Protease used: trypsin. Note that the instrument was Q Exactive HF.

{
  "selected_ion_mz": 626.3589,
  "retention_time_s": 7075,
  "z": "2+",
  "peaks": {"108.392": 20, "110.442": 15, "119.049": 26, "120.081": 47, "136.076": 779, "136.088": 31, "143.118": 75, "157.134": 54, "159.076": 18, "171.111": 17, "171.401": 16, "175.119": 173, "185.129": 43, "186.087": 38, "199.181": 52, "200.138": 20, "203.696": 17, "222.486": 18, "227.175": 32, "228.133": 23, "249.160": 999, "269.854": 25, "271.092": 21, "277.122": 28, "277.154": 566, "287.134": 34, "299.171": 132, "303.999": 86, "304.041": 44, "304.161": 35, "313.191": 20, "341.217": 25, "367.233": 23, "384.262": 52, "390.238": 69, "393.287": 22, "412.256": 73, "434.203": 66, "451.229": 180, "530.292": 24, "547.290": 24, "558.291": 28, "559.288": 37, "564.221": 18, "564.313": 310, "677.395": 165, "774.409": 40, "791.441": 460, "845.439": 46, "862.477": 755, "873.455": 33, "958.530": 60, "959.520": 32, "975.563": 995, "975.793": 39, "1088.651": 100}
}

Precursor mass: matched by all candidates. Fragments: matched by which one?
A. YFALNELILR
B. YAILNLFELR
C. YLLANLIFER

C
Matched fragment ions of the b and y series: 2 for A, 5 for B and 11 for C.

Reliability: secure, 99%
Peak annotations: immonium F at 120.081, immonium Y at 136.076, internal-LA-CO at 157.134, y(1) at 175.119, internal-LA at 185.129, internal-AN at 186.087, internal-LL-CO at 199.181, internal-NL-CO at 200.138, internal-LL at 227.175, internal-NL at 228.133, a(2) at 249.160, b(2) at 277.154, y(2)-NH3 at 287.134, internal-LAN at 299.171, y(2) at 304.161, internal-NLI at 341.217, b(3) at 390.238, internal-LLAN at 412.256, y(3)-NH3 at 434.203, y(3) at 451.229, y(4)-NH3 at 547.290, b(5)-NH3 at 558.291, y(4) at 564.313, y(5) at 677.395, y(6)-NH3 at 774.409, y(6) at 791.441, y(7) at 862.477, y(8)-NH3 at 958.530, y(8) at 975.563, y(9) at 1088.651